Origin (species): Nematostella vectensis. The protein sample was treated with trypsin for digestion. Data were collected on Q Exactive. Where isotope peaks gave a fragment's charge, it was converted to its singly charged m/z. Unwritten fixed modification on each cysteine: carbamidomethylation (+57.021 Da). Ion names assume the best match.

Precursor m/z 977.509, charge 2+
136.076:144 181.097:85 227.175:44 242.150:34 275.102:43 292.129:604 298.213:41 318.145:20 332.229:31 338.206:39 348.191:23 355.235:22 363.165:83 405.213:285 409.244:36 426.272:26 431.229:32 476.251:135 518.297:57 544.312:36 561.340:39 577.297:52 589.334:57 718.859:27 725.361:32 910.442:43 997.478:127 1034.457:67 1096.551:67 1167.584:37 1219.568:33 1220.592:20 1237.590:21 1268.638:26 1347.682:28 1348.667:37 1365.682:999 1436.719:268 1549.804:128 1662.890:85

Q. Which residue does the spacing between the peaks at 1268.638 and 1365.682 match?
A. The spacing comes out at 97.044. That corresponds to proline (P), residue mass 97.053.

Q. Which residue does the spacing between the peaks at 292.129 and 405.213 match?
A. Delta = 113.084; match: leucine or isoleucine (L/I) (residue mass 113.084).

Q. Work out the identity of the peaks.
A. {"y3+": 332.229, "y6+": 725.361, "y8+": 910.442, "y9+": 997.478, "y10+": 1096.551, "y11+": 1167.584, "y12+": 1268.638, "y13+": 1365.682, "y14+": 1436.719, "y14++": 718.859, "y15+": 1549.804, "y16+": 1662.890, "b2+": 292.129, "b3+": 405.213, "b4+": 518.297, "b5+": 589.334, "y13-H2O+": 1347.682, "y13-NH3+": 1348.667, "b2-NH3+": 275.102, "a5+": 561.340, "internal IL": 227.175, "internal QI": 242.150, "internal ILA": 298.213, "internal QIL": 355.235, "internal QILA": 426.272, "immonium Y": 136.076}

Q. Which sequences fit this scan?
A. YQILAPTAVSGQFMDGKK, probability 99%

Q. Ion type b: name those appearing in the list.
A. b2, b3, b4 and b5.

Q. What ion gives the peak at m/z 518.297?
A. Assignment for m/z 518.297: b4+, i.e. the first 4 residues (YQIL), charge 1+.

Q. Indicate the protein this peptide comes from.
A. Myosin motor domain-containing protein (NEMVEDRAFT_v1g60683, A7RUF8), residues 5 to 22.

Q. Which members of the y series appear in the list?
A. y3, y6, y8, y9, y10, y11, y12, y13, y14, y15 and y16.